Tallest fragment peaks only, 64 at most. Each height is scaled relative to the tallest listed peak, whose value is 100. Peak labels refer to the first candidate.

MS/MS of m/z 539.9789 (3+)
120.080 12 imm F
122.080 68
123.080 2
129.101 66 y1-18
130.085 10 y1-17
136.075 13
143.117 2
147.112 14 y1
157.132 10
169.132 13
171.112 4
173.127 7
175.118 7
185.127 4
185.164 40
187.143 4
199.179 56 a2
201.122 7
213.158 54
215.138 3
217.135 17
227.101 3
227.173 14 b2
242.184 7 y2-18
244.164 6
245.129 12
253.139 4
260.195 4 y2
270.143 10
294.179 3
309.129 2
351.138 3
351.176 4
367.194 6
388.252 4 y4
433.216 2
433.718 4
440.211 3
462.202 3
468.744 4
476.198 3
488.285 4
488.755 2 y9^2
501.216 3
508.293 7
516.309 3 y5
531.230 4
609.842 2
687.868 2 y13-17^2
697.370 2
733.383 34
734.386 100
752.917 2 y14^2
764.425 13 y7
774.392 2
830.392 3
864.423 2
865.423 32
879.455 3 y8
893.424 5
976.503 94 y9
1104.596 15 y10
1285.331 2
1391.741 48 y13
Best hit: LLSSLKPDTFQGAIK
Match confidence: 99%
Other contenders: n/a
Modifications: none | Molecular formula: C74H124N18O22 | Mass error: +0.7 ppm | Explained intensity: 41% | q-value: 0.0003

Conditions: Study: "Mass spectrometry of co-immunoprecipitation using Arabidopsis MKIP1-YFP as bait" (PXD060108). The sample under study is from Arabidopsis thaliana. The sample: strain: Col-0; extract: anti-YFP co-immunoprecipitate. Protease for the digest: trypsin. What were the spectra measured on? Q Exactive. Fragment peaks have been charge-reduced to 1+ wherever their charge could be determined.